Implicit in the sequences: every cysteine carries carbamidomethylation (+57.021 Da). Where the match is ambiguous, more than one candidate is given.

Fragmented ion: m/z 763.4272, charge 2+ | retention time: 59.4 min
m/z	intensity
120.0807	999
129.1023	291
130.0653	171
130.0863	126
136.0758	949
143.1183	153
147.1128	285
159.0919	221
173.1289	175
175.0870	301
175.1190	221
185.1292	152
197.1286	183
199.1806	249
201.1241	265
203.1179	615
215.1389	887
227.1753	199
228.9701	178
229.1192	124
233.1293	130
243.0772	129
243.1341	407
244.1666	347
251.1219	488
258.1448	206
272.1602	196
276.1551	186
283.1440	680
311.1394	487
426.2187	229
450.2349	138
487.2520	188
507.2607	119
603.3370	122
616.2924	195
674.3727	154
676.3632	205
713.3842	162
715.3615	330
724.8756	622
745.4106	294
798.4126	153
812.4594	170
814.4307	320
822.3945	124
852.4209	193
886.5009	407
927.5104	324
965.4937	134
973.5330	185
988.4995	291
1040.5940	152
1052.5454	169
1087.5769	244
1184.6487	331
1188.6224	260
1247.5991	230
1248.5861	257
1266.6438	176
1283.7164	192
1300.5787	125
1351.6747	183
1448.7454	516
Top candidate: EIVGSLLVVEGGEPK, high
Formula: C68H116N16O23; Precursor mass error: -0.1 ppm; Matched intensity: 26%; Order taken from the database: E1-I2, G4-S5, G11-E13
Peak identities: 129.10 (y1-H2O), 130.09 (y1-NH3), 147.11 (y1), 215.14 (a2), 243.13 (b2), 244.17 (y2), 258.14 (int(GSL)), 487.25 (y5), 616.29 (y6), 715.36 (y7), 814.43 (y8), 927.51 (y9), 1040.59 (y10), 1184.65 (y12), 1283.72 (y13)
Likely co-fragmented peptide: YFITVAFPYTNSPLHIGHGR [z=3] - 175.12 (y1), 311.14 (b2), 426.22 (y4), 676.36 (y6), 886.50 (y8), 973.53 (y9), 1087.58 (y10), 1188.62 (y11), 1448.75 (y13)

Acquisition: Conditions of this sample: organism: Metallosphaera javensis; material: whole cells; treatment: none (host monoculture). Peptides were produced with trypsin as the protease. The instrument was Orbitrap Exploris 480, and the fragmentation method was HCD.